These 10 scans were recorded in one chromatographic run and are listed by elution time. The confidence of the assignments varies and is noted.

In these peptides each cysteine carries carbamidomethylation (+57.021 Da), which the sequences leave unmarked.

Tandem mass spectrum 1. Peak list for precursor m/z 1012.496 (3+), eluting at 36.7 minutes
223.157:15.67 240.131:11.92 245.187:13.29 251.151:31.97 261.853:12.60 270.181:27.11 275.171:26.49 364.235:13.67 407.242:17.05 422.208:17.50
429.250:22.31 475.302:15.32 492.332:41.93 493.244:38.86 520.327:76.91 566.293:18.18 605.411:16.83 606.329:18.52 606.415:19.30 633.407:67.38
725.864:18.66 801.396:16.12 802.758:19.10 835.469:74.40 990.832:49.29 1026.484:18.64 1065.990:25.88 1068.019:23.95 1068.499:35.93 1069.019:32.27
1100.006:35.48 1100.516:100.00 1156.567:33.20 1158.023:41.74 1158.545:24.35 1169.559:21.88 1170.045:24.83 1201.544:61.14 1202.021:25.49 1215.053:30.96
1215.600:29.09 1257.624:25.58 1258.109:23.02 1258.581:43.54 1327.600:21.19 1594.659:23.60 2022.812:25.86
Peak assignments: 275.17 [y2 +QK], 422.21 [y3 +M(ox)], 493.24 [y4 +A], 606.33 [y5 +I], 1156.57 [y10], 1257.62 [y11 +T], 1100.01 [y20++], 270.18 [b3 +IGV], 520.33 [b5 +IH], 633.41 [b6 +I], 835.47 [b8 +SD], 1158.02 [b22++], 492.33 [a5], 605.41 [a6], 364.24 [internal-IHI], 407.24 [internal-GVIH], 606.42 [a6 13C], 1100.52 [y20++ 13C]
Suggested sequence: IGVIHISDPSEGSGYTYTHDQGIIAM(ox)QK isolated at M+2, probability 0.90
Modified residues: oxidation on M26
Residues whose order the peaks leave open: I1-V3, I4-H5, S7-D8, P9-Y17, H19-G22, Q27-K28

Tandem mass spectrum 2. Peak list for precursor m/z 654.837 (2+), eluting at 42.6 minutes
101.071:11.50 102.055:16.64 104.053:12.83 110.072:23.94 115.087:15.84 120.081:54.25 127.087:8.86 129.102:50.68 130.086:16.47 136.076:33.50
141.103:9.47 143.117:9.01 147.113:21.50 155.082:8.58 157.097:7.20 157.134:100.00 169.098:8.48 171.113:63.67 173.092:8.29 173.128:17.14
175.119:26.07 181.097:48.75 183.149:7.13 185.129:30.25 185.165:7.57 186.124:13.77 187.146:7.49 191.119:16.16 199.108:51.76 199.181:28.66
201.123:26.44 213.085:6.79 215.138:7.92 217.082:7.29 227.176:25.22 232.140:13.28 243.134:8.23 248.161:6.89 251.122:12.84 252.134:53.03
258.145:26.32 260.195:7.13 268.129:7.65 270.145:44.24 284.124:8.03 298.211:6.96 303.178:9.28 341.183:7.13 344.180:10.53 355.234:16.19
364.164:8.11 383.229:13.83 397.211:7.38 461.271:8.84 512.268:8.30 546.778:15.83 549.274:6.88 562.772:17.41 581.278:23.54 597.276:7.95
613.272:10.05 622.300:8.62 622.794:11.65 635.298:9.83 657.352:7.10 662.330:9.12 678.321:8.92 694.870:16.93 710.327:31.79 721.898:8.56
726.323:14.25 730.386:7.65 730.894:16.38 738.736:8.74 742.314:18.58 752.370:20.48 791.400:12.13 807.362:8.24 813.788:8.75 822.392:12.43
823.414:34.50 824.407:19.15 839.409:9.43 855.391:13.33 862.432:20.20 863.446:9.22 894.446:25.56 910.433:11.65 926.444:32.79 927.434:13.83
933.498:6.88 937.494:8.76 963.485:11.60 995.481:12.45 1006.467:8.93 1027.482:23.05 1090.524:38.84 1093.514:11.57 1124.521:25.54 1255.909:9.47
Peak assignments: 175.12 [y1 +R], 303.18 [y2 +Q], 613.27 [y4 +FM(diox)], 742.31 [y5 +E], 855.39 [y6 +I], 926.44 [y7 +A], 1027.48 [y8 +T], 1124.52 [y9 +P], 562.77 [y9++], 185.13 [b2 +AI], 383.23 [b4 +PT], 157.13 [a2], 355.23 [a4], 252.13 [internal-PTA-H2O], 270.15 [internal-PTA], 512.27 [internal-PTAIE], 101.07 [imm. Q], 102.06 [imm. E], 104.05 [imm. M], 120.08 [imm. F]
Suggested sequence: AIPTAIEFM(diox)QR, probability 0.80 or something unlisted, probability 0.20

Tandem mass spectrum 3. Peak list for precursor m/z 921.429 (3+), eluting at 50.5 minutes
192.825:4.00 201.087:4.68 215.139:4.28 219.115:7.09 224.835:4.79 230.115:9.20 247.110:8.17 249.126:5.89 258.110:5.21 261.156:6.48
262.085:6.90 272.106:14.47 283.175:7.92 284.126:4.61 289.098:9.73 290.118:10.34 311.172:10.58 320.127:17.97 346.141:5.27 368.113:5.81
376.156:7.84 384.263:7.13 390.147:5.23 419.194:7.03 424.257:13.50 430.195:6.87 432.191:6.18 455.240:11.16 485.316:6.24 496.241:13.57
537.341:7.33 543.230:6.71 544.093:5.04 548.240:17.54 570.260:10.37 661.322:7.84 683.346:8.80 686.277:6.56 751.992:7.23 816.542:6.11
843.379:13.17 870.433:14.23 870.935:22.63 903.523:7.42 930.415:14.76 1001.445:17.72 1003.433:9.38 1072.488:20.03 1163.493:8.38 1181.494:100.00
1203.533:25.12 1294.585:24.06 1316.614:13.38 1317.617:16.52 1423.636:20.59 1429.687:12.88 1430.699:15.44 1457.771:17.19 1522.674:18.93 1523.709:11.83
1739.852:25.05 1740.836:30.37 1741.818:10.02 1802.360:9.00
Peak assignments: 261.16 [y3 +GGK], 455.24 [y5 +GH], 570.26 [y6 +D], 683.35 [y7 +I], 843.38 [y8 +C], 930.42 [y9 +S], 1001.45 [y10 +A], 1072.49 [y11 +A], 1203.53 [y12 +M], 1316.61 [y13 +I], 1429.69 [y14 +I], 1739.85 [y18], 870.43 [y18++], 290.12 [b3 +GMT], 432.19 [b5 +AA], 272.11 [b3-H2O], 543.23 [b6-H2O], 1741.82 [b18-H2O], 230.12 [internal-AAS], 311.17 [internal-PGGV], 390.15 [internal-TCQ], 424.26 [internal-PGGVI], 537.34 [internal-PGGVII], 870.94 [y18++ 13C], 1317.62 [y13 13C], 1430.70 [y14 13C]
Suggested sequence: GMTAAEATCQPGGVIIMAASCIDGHGGK isolated at M+2, probability 0.98
Modified residues: only the fixed ones
Residues whose order the peaks leave open: G1-T3, E6-Q10, P11-V14, G24-H25, G26-K28

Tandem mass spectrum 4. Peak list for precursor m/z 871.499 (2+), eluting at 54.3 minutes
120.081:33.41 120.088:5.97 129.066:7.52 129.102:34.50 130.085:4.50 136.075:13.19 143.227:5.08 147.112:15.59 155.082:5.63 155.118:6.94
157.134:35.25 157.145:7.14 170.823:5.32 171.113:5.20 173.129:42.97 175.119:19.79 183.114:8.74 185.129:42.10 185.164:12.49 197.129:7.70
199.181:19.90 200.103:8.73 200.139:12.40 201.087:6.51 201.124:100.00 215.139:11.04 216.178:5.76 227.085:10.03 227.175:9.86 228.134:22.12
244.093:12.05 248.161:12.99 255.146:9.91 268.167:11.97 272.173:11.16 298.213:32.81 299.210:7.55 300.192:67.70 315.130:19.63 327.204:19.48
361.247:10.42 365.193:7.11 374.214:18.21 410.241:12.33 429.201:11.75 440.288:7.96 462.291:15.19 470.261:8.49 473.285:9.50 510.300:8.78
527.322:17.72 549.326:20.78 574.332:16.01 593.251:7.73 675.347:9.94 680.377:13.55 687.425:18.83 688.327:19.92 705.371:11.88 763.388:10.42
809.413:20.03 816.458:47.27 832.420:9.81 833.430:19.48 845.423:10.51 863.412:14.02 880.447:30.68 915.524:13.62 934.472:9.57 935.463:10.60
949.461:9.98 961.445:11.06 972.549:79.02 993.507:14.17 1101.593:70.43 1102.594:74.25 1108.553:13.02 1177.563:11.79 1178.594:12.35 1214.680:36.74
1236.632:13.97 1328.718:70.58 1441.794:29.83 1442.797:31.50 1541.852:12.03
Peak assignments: 175.12 [y1 +R], 374.21 [y3 +AQ], 473.29 [y4 +V], 574.33 [y5 +T], 687.43 [y6 +L], 816.46 [y7 +E], 915.52 [y8 +V], 972.55 [y9 +G], 1101.59 [y10 +E], 1214.68 [y11 +L], 1328.72 [y12 +N], 1441.79 [y13 +I], 201.12 [b2 +TV], 300.19 [b3 +V], 527.32 [b5 +IN], 183.11 [b2-H2O], 510.30 [b5-NH3], 173.13 [a2], 171.11 [internal-VA], 197.13 [internal-LT-H2O], 200.10 [internal-AQ], 200.14 [internal-IN-CO], 215.14 [internal-LT], 228.13 [internal-IN], 327.20 [internal-VIN], 440.29 [internal-VINL], 470.26 [internal-INLE], 1102.59 [y10 13C], 1442.80 [y13 13C]
Suggested sequence: TVVINLEGVELTVAQR isolated at M+1, probability 0.99
Modified residues: none
Residues whose order the peaks leave open: T1-V2, A14-Q15

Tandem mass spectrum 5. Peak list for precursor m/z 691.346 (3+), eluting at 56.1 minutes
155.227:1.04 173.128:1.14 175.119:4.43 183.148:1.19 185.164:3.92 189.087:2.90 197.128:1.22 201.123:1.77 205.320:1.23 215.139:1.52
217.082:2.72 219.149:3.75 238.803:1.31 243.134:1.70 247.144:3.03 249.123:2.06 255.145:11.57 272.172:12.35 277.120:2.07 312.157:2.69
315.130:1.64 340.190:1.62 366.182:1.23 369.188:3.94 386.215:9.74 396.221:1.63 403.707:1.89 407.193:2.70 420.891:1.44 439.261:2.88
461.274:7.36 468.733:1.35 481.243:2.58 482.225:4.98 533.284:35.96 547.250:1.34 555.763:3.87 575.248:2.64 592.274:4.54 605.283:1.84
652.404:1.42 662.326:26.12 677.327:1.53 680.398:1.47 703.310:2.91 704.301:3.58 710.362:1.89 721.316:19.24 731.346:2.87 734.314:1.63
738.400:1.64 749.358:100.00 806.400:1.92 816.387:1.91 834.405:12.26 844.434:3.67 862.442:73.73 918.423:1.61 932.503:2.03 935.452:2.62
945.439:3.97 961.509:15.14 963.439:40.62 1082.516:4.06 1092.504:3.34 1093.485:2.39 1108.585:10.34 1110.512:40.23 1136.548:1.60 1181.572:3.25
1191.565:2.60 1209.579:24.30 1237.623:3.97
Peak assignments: 175.12 [y1 +R], 272.17 [y2 +P], 386.22 [y3 +N], 533.28 [y4 +F], 662.33 [y5 +E], 749.36 [y6 +S], 862.44 [y7 +I], 961.51 [y8 +V], 1108.59 [y9 +F], 1237.62 [y10 +E], 407.19 [b3 +KYD], 592.27 [b5 +GQ], 721.32 [b6 +E], 834.41 [b7 +I], 963.44 [b8 +E], 482.23 [b8++], 1110.51 [b9 +F], 555.76 [b9++], 1209.58 [b10 +V], 255.15 [y2-NH3], 369.19 [y3-NH3], 731.35 [y6-H2O], 366.18 [y6-H2O++], 844.43 [y7-H2O], 575.25 [b5-NH3], 703.31 [b6-H2O], 816.39 [b7-H2O], 945.44 [b8-H2O], 1092.50 [b9-H2O], 1093.49 [b9-NH3], 547.25 [b9-NH3++], 1191.57 [b10-H2O], 806.40 [a7], 935.45 [a8], 1082.52 [a9], 173.13 [internal-IS-CO], 189.09 [internal-SE-CO], 201.12 [internal-IS], 215.14 [internal-EI-CO], 217.08 [internal-SE], 219.15 [internal-FV-CO], 243.13 [internal-EI], 247.14 [internal-FV], 249.12 [internal-EF-CO], 277.12 [internal-EF], 315.13 [internal-GQE]
Suggested sequence: KYDGQEIEFVISEFNPR isolated at M+1, probability 0.99
Modified residues: none
Residues whose order the peaks leave open: K1-D3, G4-Q5

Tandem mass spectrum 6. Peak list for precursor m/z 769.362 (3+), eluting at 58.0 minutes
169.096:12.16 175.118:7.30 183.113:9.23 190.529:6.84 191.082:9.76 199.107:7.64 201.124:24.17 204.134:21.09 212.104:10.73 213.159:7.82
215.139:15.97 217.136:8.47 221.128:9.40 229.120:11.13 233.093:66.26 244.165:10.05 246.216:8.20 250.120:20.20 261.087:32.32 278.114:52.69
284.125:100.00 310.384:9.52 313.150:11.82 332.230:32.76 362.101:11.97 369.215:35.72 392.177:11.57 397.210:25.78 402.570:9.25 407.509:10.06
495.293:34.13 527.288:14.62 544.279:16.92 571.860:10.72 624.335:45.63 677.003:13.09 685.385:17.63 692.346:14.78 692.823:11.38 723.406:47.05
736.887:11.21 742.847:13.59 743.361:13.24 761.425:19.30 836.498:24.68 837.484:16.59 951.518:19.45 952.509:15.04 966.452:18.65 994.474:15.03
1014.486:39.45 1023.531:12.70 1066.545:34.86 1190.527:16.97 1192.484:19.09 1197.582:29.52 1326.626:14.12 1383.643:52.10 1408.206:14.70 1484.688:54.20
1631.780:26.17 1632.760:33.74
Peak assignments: 204.13 [y2 +GK], 332.23 [y3 +K], 495.29 [y4 +Y], 624.34 [y5 +E], 723.41 [y6 +V], 836.50 [y7 +L], 951.52 [y8 +D], 1066.55 [y9 +D], 1197.58 [y10 +M], 1326.63 [y11 +E], 1383.64 [y12 +G], 1484.69 [y13 +T], 742.85 [y13++], 1631.78 [y14 +F], 1014.49 [y18++], 278.11 [b2 +YN], 261.09 [b2-NH3], 250.12 [a2], 169.10 [internal-PA], 201.12 [internal-DI-CO], 212.10 [internal-NP], 213.16 [internal-LV], 229.12 [internal-DI], 284.13 [internal-PAD], 362.10 [internal-MDD], 397.21 [internal-PADI], 544.28 [internal-PADIF]
Suggested sequence: YNPADIFTGEMDDLVEYKGK isolated at M+1, probability 0.99
Modified residues: none
Residues whose order the peaks leave open: Y1-N2, P3-I6, G19-K20

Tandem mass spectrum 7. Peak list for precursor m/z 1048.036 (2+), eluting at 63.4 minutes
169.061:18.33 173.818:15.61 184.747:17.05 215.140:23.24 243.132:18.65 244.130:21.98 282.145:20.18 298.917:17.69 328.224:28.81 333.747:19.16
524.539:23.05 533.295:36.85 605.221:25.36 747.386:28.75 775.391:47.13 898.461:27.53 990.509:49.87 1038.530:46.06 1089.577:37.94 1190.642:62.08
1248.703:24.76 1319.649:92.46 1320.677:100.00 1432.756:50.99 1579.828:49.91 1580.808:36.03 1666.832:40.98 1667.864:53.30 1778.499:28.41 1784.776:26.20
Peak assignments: 533.30 [y5], 747.39 [y7 +DV], 990.51 [y9 +DK], 1089.58 [y10 +V], 1190.64 [y11 +T], 1319.65 [y12 +E], 1432.76 [y13 +I], 1579.83 [y14 +F], 1666.83 [y15 +S], 775.39 [b7], 169.06 [b2-H2O], 282.15 [b3-H2O], 1038.53 [prec-H2O++], 215.14 [internal-IE-CO], 243.13 [internal-IE], 244.13 [internal-DK]
Suggested sequence: EGLQSFIETVDKDVTGEVK isolated at M+1, probability 0.98
Modified residues: none
Residues whose order the peaks leave open: E1-Q4, D11-K12, D13-V14, T15-K19

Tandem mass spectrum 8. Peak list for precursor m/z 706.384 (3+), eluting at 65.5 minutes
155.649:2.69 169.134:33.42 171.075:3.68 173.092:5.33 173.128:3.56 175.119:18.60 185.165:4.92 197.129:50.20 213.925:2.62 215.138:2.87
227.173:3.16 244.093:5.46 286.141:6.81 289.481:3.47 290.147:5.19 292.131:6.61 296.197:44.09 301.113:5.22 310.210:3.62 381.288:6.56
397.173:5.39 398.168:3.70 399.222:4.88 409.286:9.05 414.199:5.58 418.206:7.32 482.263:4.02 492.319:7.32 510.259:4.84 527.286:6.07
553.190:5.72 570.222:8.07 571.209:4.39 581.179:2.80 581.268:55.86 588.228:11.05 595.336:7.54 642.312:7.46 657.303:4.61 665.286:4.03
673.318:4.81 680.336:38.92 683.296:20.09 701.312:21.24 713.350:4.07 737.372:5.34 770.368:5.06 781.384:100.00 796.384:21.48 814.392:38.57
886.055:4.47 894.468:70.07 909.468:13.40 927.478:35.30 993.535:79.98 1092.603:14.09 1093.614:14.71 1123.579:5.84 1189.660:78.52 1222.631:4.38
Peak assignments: 175.12 [y1 +R], 290.15 [y2 +D], 418.21 [y3 +Q], 581.27 [y4 +Y], 680.34 [y5 +V], 781.38 [y6 +T], 894.47 [y7 +I], 993.54 [y8 +V], 1092.60 [y9 +V], 1189.66 [y10 +P], 595.34 [y10++], 173.09 [b2 +TA], 588.23 [b6], 701.31 [b7 +L], 814.39 [b8 +L], 927.48 [b9 +I], 398.17 [b4-H2O], 570.22 [b6-H2O], 683.30 [b7-H2O], 796.38 [b8-H2O], 909.47 [b9-H2O], 673.32 [a7], 169.13 [internal-PV-CO], 197.13 [internal-PV], 215.14 [internal-IT], 227.17 [internal-LL], 244.09 [internal-DQ], 286.14 [internal-GDL], 292.13 [internal-YQ], 296.20 [internal-PVV], 301.11 [internal-DQG], 310.21 [internal-IPV], 399.22 [internal-GDLL], 414.20 [internal-QGDL], 1093.61 [y9 13C]
Suggested sequence: TADQGDLLIPVVITVYQDR isolated at M+1, probability 0.99
Modified residues: none
Residues whose order the peaks leave open: T1-A2, D3-D6

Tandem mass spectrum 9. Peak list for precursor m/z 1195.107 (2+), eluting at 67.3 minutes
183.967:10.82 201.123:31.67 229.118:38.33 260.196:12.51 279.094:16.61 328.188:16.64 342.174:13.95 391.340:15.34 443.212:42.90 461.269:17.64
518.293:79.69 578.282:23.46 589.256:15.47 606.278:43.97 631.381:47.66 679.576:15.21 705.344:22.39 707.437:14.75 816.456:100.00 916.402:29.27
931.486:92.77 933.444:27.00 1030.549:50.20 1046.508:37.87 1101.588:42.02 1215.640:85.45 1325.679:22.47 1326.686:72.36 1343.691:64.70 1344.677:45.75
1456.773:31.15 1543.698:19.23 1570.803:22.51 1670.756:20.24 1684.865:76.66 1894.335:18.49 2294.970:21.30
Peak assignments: 260.20 [y2 +LK], 461.27 [y4 +NS], 518.29 [y5 +G], 631.38 [y6 +I], 816.46 [y8 +GQ], 931.49 [y9 +N(deam)], 1030.55 [y10 +V], 1101.59 [y11 +A], 1215.64 [y12 +N], 1343.69 [y13 +Q], 1456.77 [y14 +I], 1570.80 [y15 +N], 1684.87 [y16 +N], 229.12 [b2 +DL], 328.19 [b3 +V], 443.21 [b4 +D], 606.28 [b5 +Y], 705.34 [b6 +V], 933.44 [b8 +NN], 1046.51 [b9 +I], 1325.68 [y13-H2O], 916.40 [b8-NH3], 201.12 [a2], 578.28 [a5], 342.17 [internal-NNI]
Suggested sequence: DLVDYVNNIQNAVN(deam)GQIGNSLK, probability 0.99
Modified residues: deamidation on N14
Residues whose order the peaks leave open: D1-L2, G15-Q16, N19-S20, L21-K22

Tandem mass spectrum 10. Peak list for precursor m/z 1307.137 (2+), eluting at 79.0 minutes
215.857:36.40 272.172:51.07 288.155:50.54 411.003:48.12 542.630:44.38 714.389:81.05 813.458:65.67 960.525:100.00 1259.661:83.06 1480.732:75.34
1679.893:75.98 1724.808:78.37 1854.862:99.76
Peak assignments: 272.17 [y2 +PR], 714.39 [y8], 813.46 [y9 +V], 960.53 [y10 +F], 1854.86 [y18], 288.16 [b3 +SVT]
Suggested sequence: SVTIDELMEDGYEAVFVGSGAGLPR isolated at M+1, probability 0.90
Modified residues: none
Residues whose order the peaks leave open: S1-T3, I4-L7, M8-V15, G18-L23, P24-R25

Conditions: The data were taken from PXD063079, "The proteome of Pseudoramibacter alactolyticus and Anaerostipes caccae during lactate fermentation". Species listed for the study: Anaerostipes caccae and Pseudoramibacter alactolyticus. Experimental condition: material: cells; time: mid-exponential phase. For digestion, trypsin was used. Mass spectrometer: Q Exactive. Fragmentation method: HCD.